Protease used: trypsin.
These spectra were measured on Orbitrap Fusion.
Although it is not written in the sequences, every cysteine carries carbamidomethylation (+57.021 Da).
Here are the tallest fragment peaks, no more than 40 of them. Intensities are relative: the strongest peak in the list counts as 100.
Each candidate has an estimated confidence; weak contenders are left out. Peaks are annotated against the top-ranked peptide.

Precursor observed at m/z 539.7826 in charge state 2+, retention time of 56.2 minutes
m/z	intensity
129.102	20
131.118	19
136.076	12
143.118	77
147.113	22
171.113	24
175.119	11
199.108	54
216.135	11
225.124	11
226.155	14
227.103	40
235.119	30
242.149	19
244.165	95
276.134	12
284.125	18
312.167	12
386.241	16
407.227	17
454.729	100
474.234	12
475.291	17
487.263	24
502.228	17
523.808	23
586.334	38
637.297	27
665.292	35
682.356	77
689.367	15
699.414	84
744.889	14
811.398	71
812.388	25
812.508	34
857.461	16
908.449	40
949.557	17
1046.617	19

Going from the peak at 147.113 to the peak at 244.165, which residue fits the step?
Taking the difference yields 97.052, in agreement with proline (P), residue mass 97.053.

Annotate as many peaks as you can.
147.113 y1 | 244.165 y2 | 407.227 y3 | 682.356 y6 | 811.398 y7 | 908.449 y8 | 454.729 y8²⁺ | 171.113 b2 | 129.102 y1-H2O | 226.155 y2-H2O | 143.118 a2 | 199.108 int PE-CO | 227.103 int PE | 276.134 int GFA | 284.125 int PEG | 502.228 int PEGFA | 665.292 int PEGFAY | 136.076 immonium Y

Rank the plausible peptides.
GLPEGFAYPK
Est. probability: 99%

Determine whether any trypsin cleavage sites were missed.
No.